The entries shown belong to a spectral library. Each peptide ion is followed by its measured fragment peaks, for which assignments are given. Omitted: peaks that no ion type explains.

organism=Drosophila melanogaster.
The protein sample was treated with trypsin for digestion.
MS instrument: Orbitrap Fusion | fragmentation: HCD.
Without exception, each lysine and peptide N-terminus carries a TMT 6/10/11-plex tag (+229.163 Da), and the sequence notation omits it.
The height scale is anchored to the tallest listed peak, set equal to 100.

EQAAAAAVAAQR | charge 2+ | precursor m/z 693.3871
143.0813 / 4 "AA internal"
157.1081 / 2 "y1-H2O"
158.0921 / 8 "y1-NH3"
171.1125 / 3 "AV internal"
175.1186 / 55 "y1"
200.1026 / 11 "QA internal"
214.1181 / 4 "AAA internal"
230.1696 / 65 "whole tag"
242.1493 / 5 "AAV internal"
271.1394 / 6 "QAA internal"
285.1550 / 7 "AAAA internal"
286.1502 / 19 "y2-NH3"
303.1766 / 6 "y2"
313.1860 / 5 "AAAV internal"
331.2169 / 34 "a1"
342.1761 / 3 "QAAA internal"
357.1868 / 12 "y3-NH3"
359.2118 / 58 "b1"
374.2134 / 7 "y3"
428.2240 / 8 "y4-NH3"
445.2505 / 12 "y4"
459.2751 / 14 "a2"
487.2701 / 43 "b2"
527.2922 / 3 "y5-NH3"
530.3123 / 15 "a3"
544.3187 / 8 "y5"
558.3071 / 35 "b3"
601.3494 / 7 "a4"
615.3560 / 13 "y6"
629.3442 / 41 "b4"
672.3860 / 5 "a5"
684.3823 / 9 "p-H2O++"
684.8751 / 14 "p-NH3++"
686.3931 / 18 "y7"
700.3809 / 54 "b5"
743.4227 / 3 "a6"
757.4298 / 25 "y8"
771.4181 / 61 "b6"
814.4611 / 4 "a7"
825.4272 / 2 "b7-NH3"
828.4669 / 36 "y9"
842.4551 / 100 "b7"
899.5040 / 40 "y10"
913.5287 / 4 "a8"
941.5235 / 35 "b8"
1010.5357 / 9 "y11-NH3"
1012.5602 / 24 "b9"
1027.5620 / 52 "y11"
1083.5968 / 10 "b10"
Confidence: 99%

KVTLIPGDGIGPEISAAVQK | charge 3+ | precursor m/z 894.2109
155.0811 / 13 "PG internal"
199.1072 / 5 "PE-CO internal"
227.1020 / 19 "PE internal"
230.1128 / 4 "SAA internal"
230.1695 / 42 "whole tag"
270.1075 / 9 "PGD internal"
284.1231 / 22 "GPE internal"
327.1288 / 20 "PGDG internal"
329.1808 / 3 "SAAV internal"
340.1856 / 9 "PEI internal"
343.7506 / 5 "b2++"
376.2744 / 42 "y1"
385.2690 / 3 "b3-H2O++"
394.2743 / 52 "b3++"
397.2065 / 7 "IGPE internal"
440.2124 / 12 "PGDGI internal"
441.8111 / 4 "b4-H2O++"
450.8162 / 82 "b4++"
486.3223 / 4 "y2-H2O"
487.3061 / 12 "y2-NH3"
497.2339 / 5 "PGDGIG internal"
504.3328 / 66 "y2"
507.3581 / 65 "b5++"
559.4312 / 5 "a1"
569.2907 / 3 "PEISAA internal"
584.3953 / 5 "b7++"
587.4264 / 24 "b1"
603.4009 / 46 "y3"
641.9084 / 21 "b8++"
658.5002 / 5 "a2"
670.4193 / 16 "b9++"
674.4379 / 48 "y4"
686.4945 / 19 "b2"
726.9610 / 6 "b10++"
727.4623 / 7 "b10++ isotope"
745.4750 / 37 "y5"
755.4724 / 7 "b11++"
755.9734 / 7 "b11++ isotope"
759.5483 / 4 "a3"
769.5314 / 5 "b3-H2O"
787.5419 / 36 "b3"
832.5068 / 84 "y6"
834.4597 / 5 "y15++"
868.5192 / 5 "b13++"
872.6309 / 23 "a4"
882.6157 / 7 "b4-H2O"
900.6257 / 90 "b4"
945.5905 / 23 "y7"
985.7148 / 21 "a5"
1013.7094 / 100 "b5"
1056.6217 / 4 "y8-H2O"
1074.6333 / 6 "y8"
1167.7830 / 5 "b7"
1171.6847 / 16 "y9"
1228.7061 / 22 "y10"
1282.8101 / 8 "b8"
1339.8307 / 9 "b9"
1398.8109 / 10 "y12"
1424.9160 / 3 "a10"
1452.9139 / 5 "b10"
1509.9379 / 3 "b11"
1667.9105 / 6 "y15"
1668.9147 / 7 "y15 isotope"
Confidence: 99%

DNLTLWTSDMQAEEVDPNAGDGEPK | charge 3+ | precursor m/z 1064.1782
159.0915 / 11 "imm W"
173.0919 / 3 "AE-CO internal"
184.1078 / 2 "PN-CO internal"
186.0870 / 1 "NA internal"
200.1027 / 2 "QA internal"
201.0867 / 4 "AE internal"
212.1026 / 10 "PN internal"
213.0867 / 2 "DP internal"
230.1698 / 20 "whole tag"
241.0815 / 3 "EE-H2O internal"
259.0919 / 3 "EE internal"
260.1057 / 5 "MQ internal"
283.1394 / 6 "PNA internal"
286.1026 / 3 "TSD-H2O internal"
288.1338 / 2 "WT internal"
304.1133 / 5 "TSD internal"
311.1342 / 2 "QAE-H2O internal"
312.1178 / 2 "AEE-H2O internal"
327.1290 / 2 "DPN internal"
329.1447 / 2 "QAE internal"
330.1291 / 2 "AEE internal"
334.1063 / 1 "SDM internal"
345.1964 / 6 "b1"
375.1321 / 2 "DMQ internal"
376.2748 / 10 "y1"
398.1664 / 2 "DPNA internal"
431.2445 / 2 "a2"
455.1884 / 4 "PNAGD internal"
459.2390 / 9 "b2"
462.1645 / 1 "SDMQ internal"
473.3275 / 100 "y2"
490.1926 / 3 "WTSD internal"
544.3282 / 9 "a3"
557.2888 / 4 "y9++"
572.3234 / 13 "b3"
584.3596 / 3 "y3-H2O"
602.3709 / 3 "y3"
641.3809 / 2 "y4-H2O"
645.3757 / 4 "a4"
655.3599 / 9 "b4-H2O"
659.3915 / 30 "y4"
673.3705 / 36 "b4"
758.4596 / 7 "a5"
768.4443 / 11 "b5-H2O"
774.4191 / 5 "y5"
786.4545 / 57 "b5"
813.4293 / 2 "y6-H2O"
831.4398 / 18 "y6"
884.4652 / 1 "y7-H2O"
902.4767 / 9 "y7"
944.5376 / 8 "a6"
972.5338 / 22 "b6"
1016.5199 / 3 "y8"
1045.5837 / 1 "a7"
1055.5704 / 3 "b7-H2O"
1073.5807 / 9 "b7"
1095.5609 / 3 "y9-H2O"
1113.5713 / 25 "y9"
1142.6046 / 2 "b8-H2O"
1160.6112 / 3 "b8"
1210.5918 / 2 "y10-H2O"
1228.5978 / 7 "y10"
1257.6326 / 2 "b9-H2O"
1258.6243 / 2 "b9-NH3"
1275.6393 / 19 "b9"
1327.6681 / 2 "y11"
1406.6776 / 5 "b10"
1534.7396 / 2 "b11"
1535.7394 / 4 "b11 isotope"
Confidence: 99%

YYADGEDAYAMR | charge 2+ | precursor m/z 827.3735
136.0754 / 27 "imm Y"
157.1081 / 2 "y1-H2O"
158.0920 / 8 "y1-NH3"
175.0894 / 5 "AM-CO internal"
175.1185 / 40 "y1"
187.0708 / 4 "AD internal"
203.0844 / 4 "AM internal"
207.1120 / 4 "YA-CO internal"
230.1694 / 81 "whole tag"
235.1068 / 7 "YA internal"
245.0758 / 2 "ED internal"
284.0865 / 2 "DGE-H2O internal"
289.1319 / 16 "y2-NH3"
302.0972 / 8 "DGE internal"
306.1437 / 6 "AYA internal"
306.1582 / 6 "y2"
350.1335 / 5 "YAD internal"
360.1684 / 10 "y3-NH3"
365.2373 / 26 "a1"
373.1341 / 4 "ADGE internal"
377.1948 / 7 "y3"
393.2321 / 41 "b1"
417.1240 / 4 "DGED internal"
421.1698 / 4 "DAYA internal"
523.2314 / 5 "y4-NH3"
528.3003 / 10 "a2"
540.2582 / 8 "y4"
556.2949 / 25 "b2"
594.2673 / 2 "y5-NH3"
599.3369 / 3 "a3"
611.2950 / 100 "y5"
627.3319 / 20 "b3"
709.2938 / 4 "y6-NH3"
726.3217 / 14 "y6"
742.3586 / 50 "b4"
799.3801 / 11 "b5"
818.3693 / 2 "p-H2O++"
855.3644 / 2 "y7"
895.3619 / 2 "y8-NH3"
900.4264 / 4 "a6"
912.3853 / 81 "y8"
928.4224 / 10 "b6"
1010.3843 / 3 "y9-NH3"
1025.4404 / 2 "b7-H2O"
1027.4113 / 10 "y9"
1043.4486 / 57 "b7"
1086.4855 / 3 "a8"
1098.4481 / 17 "y10"
1114.4856 / 33 "b8"
1249.5542 / 4 "a9"
1261.5111 / 21 "y11"
1277.5483 / 9 "b9"
1348.5846 / 5 "b10"
Confidence: 99%